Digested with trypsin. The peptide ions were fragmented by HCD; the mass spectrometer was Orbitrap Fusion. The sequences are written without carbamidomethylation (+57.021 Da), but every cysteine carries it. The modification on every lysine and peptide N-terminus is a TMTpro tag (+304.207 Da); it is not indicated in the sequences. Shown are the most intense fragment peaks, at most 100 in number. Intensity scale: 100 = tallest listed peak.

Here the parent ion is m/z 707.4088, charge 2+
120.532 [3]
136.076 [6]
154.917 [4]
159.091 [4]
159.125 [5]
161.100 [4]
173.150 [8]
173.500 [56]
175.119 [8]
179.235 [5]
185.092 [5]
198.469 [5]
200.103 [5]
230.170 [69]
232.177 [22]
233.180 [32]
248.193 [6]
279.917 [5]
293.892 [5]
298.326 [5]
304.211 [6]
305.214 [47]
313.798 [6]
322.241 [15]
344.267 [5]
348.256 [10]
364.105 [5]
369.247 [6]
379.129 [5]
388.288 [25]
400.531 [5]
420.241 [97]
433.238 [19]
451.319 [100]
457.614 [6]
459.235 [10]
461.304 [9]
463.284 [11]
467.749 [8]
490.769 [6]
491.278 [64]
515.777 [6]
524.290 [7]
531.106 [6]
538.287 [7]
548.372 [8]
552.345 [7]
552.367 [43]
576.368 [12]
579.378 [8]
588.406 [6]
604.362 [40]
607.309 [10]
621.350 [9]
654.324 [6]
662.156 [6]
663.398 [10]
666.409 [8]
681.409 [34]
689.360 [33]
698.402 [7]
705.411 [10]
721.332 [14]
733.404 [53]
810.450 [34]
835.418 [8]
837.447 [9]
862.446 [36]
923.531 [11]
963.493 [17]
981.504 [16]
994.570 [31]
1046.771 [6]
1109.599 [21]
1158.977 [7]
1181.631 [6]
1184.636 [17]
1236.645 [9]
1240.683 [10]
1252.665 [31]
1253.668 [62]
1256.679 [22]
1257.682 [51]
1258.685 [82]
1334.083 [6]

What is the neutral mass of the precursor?
By the relation M = (m/z − 1.00728) × 2, M is 1412.803 Da.

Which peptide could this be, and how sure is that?
1) DALEETK, 99%

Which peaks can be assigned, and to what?
305.214 (cleaved tag), 420.241 (b1), 451.319 (y1), 463.284 (a2), 491.278 (b2), 552.367 (y2), 576.368 (a3), 604.362 (b3), 663.398 (y3-H2O), 681.409 (y3), 698.402 (parent-H2O 2+), 705.411 (a4), 733.404 (b4), 810.450 (y4), 862.446 (b5), 923.531 (y5), 963.493 (b6), 994.570 (y6)

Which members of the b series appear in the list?
b1, b2, b3, b4, b5 and b6.